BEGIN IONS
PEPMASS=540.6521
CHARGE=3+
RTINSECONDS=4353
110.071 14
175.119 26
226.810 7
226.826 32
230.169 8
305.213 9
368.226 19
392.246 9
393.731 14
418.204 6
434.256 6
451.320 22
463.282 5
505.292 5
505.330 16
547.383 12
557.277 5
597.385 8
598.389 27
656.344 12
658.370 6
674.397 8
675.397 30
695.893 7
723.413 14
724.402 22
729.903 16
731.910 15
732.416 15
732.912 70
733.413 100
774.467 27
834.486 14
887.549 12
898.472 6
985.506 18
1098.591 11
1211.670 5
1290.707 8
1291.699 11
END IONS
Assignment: [TMTpro]-SILSELVRQDR (99%)
PTMs: a TMTpro tag on the N-terminus; Error: +1.1 ppm; Matched intensity: 24%; Bonds covered: 5 of 10; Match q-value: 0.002; Measured neutral mass: 1618.934 Da
Marked peaks: 175.119 y1, 305.213 whole tag, 392.246 b1, 393.731 y6^2, 418.204 y3, 505.330 b2, 557.277 y4-NH3, 656.344 y5-NH3, 723.413 b10^2, 834.486 b5, 898.472 y7-NH3, 985.506 y8-NH3, 1098.591 y9-NH3, 1211.670 y10-NH3

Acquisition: The peptides result from digestion with trypsin. Analysis was carried out on Orbitrap Fusion Lumos.